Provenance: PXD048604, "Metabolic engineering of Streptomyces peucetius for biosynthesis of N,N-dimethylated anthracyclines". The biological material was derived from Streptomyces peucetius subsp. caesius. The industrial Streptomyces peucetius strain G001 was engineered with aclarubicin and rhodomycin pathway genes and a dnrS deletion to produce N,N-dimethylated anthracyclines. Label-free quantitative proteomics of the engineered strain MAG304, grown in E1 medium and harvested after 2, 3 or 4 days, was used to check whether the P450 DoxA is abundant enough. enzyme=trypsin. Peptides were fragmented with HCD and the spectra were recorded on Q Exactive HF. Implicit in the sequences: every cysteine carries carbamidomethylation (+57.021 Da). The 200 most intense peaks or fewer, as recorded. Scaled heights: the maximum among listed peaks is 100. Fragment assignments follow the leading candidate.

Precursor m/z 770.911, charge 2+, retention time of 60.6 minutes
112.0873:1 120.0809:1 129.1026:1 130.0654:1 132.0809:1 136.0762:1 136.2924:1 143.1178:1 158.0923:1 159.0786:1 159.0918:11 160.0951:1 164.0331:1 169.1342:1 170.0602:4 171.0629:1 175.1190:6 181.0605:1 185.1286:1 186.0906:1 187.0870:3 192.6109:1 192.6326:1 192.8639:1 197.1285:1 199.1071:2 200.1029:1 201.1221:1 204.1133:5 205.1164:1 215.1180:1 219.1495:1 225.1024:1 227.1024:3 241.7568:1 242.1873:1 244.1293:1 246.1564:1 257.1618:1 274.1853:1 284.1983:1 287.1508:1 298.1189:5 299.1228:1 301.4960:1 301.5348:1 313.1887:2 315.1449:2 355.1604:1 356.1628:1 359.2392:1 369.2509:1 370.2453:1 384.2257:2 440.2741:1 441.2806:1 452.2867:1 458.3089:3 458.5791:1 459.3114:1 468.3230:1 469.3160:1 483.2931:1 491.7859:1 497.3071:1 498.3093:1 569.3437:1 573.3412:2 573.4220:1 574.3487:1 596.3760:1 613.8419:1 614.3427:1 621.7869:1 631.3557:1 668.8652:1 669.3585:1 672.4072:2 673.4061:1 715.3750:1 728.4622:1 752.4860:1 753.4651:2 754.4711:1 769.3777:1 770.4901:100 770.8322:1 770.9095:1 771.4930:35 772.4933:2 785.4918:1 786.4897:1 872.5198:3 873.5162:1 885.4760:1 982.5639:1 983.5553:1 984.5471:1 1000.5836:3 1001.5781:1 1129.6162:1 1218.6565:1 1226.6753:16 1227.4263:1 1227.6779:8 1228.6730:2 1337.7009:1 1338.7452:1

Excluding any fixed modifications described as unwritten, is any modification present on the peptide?
No, none to report.

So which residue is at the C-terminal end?
It is arginine (R).

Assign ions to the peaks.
[(175.12, "y(1)+ +R"), (246.16, "y(2)+ +A"), (359.24, "y(3)+ +L"), (458.31, "y(4)+ +V"), (573.34, "y(5)+ +D"), (672.41, "y(6)+ +V"), (785.49, "y(7)+ +L"), (872.52, "y(8)+ +S"), (1000.58, "y(9)+ +Q"), (1129.62, "y(10)+ +E"), (1226.68, "y(11)+ +P"), (613.84, "y(11)++"), (315.14, "b(2)+ +WQ"), (158.09, "y(1)-NH3+"), (441.28, "y(4)-NH3+"), (982.56, "y(9)-H2O+"), (983.56, "y(9)-NH3+"), (491.79, "y(9)-H2O++"), (1337.70, "y(12)-NH3+"), (668.87, "y(12)-H2O++"), (669.36, "y(12)-NH3++"), (298.12, "b(2)-NH3+"), (287.15, "a(2)+"), (770.91, "p++"), (185.13, "internal LA"), (199.11, "internal PE-CO"), (201.12, "internal SL"), (227.10, "internal PE"), (284.20, "internal VLA"), (355.16, "internal QPE"), (112.09, "immonium R-NH3"), (159.09, "immonium W"), (160.10, "immonium W 13C"), (299.12, "b(2)-NH3+ 13C"), (356.16, "internal QPE 13C"), (459.31, "y(4)+ 13C"), (574.35, "y(5)+ 13C"), (614.34, "y(11)++ 13C"), (673.41, "y(6)+ 13C"), (786.49, "y(7)+ 13C"), (873.52, "y(8)+ 13C"), (1001.58, "y(9)+ 13C"), (1227.68, "y(11)+ 13C"), (1228.67, "y(11)+ 13C2")]

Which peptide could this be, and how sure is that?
{"WQPEQSLVDVLAR": "99%"}

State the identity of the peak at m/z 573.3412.
The ion y(5)+ gives the peak at m/z 573.3412; it corresponds to the last 5 residues (DVLAR), charge 1+.

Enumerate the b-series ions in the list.
b2.